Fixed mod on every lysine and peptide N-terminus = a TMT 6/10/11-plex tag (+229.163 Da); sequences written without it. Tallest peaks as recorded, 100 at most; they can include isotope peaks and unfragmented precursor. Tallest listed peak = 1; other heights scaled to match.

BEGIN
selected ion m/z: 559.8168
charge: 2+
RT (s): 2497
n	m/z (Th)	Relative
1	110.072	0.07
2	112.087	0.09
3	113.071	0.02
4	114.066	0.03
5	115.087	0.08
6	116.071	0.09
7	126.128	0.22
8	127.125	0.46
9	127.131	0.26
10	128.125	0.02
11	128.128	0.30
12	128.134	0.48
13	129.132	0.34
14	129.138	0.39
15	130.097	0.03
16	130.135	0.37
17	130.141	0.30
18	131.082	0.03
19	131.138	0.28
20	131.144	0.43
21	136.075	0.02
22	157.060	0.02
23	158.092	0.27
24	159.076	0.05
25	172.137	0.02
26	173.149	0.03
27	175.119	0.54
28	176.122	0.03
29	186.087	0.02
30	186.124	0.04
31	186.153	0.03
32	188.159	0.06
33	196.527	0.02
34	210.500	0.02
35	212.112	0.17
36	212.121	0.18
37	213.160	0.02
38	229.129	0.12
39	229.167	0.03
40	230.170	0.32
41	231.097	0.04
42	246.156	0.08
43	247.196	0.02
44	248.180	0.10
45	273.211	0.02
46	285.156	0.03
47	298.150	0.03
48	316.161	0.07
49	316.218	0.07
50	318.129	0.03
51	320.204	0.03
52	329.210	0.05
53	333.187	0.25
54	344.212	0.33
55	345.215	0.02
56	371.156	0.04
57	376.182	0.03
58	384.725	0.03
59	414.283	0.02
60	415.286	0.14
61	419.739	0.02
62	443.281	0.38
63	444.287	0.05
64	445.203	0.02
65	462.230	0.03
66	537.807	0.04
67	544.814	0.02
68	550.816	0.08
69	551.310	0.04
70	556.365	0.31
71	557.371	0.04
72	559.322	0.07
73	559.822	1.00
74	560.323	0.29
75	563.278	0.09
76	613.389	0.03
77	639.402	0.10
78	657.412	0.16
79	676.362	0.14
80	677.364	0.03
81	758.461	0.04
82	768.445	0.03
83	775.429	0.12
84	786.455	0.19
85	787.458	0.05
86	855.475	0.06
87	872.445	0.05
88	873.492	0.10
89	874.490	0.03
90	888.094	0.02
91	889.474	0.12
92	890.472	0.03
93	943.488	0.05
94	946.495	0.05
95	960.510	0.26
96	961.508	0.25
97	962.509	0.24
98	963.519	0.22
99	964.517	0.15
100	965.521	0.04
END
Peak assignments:
y1+	175.119
y2+	246.156
y3+	333.187
y4+	462.230
b4+	657.412
b4++	329.210
b5+	786.455
b6+	873.492
y1-NH3+	158.092
y2-NH3+	229.129
y3-NH3+	316.161
y4-NH3+	445.203
b4-H2O+	639.402
b4-H2O++	320.204
b5-H2O+	768.445
b5-H2O++	384.725
b6-H2O+	855.475
prec-H2O++	550.816
prec-NH3++	551.310
prec++	559.822
R-NH3 immonium	112.087
cleaved tag	230.170
reporter	126.128
reporter	127.125
reporter	127.131
reporter	128.125
reporter	128.128
reporter	128.134
reporter	129.132
reporter	129.138
reporter	130.135
reporter	130.141
reporter	131.138
reporter	131.144
y1+ M+1	176.122
prec++ M+1	560.323
b5+ M+1	787.458
b6+ M+1	874.490
Plausible peptides:
1. RSALESAR 85%
2. another sequence or form 15%
Molecular formula: C43[13C]4H84N15[15N]O15
Calculated mass: 1117.6407 Da
Error: -19.3 ppm
Explained intensity: 62%
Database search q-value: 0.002
Protein match: Coiled-coil domain containing 177 (CCDC177, A0A3Q2I248)
Order taken from the database: R1-L4

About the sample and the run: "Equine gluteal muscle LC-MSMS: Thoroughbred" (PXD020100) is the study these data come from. Source organism: Equus caballus. Conditions of this sample: strain: Thoroughbred; material: gluteus medius muscle; mixed groups: 5 RER-susceptible and 5 control horses in one TMT11 multiplex. The protease here was trypsin. Note that the instrument was Q Exactive HF.